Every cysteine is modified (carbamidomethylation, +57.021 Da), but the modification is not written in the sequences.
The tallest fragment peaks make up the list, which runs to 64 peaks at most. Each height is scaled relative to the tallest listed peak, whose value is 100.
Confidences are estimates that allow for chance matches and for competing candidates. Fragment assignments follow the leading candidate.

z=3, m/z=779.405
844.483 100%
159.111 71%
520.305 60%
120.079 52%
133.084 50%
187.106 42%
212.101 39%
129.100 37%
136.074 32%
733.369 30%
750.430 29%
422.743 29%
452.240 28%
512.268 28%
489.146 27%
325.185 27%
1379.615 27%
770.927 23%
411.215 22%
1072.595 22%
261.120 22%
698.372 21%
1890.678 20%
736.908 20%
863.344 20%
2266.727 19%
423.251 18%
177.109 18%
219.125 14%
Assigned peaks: 423.251 (y3 +YLK) | 520.305 (y4 +P) | 844.483 (y7 +PNL) | 422.743 (y7^2) | 1072.595 (y9 +DI) | 187.106 (b2 +SV) | 1379.615 (b13) | 129.100 (y1-H2O) | 159.111 (a2) | 212.101 (int. PN) | 261.120 (int. PY) | 325.185 (int. IPN) | 136.074 (imm. Y)
Proposed sequence: SVIGDKGYVSEEDIPNLPYLK
Confidence: 90%
Modified residues: none
Elemental formula: C106H166N24O35
Calculated monoisotopic mass: 2335.1947 Da
Intensity explained: 55%
Bond coverage: 6 of 20
Order not shown by the fragments: S1-V2, I3-E12, P15-L17, Y19-K21

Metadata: Sample: Arabidopsis thaliana. Protease: trypsin. MS2 spectra: HCD, acquired on Orbitrap Exploris 480.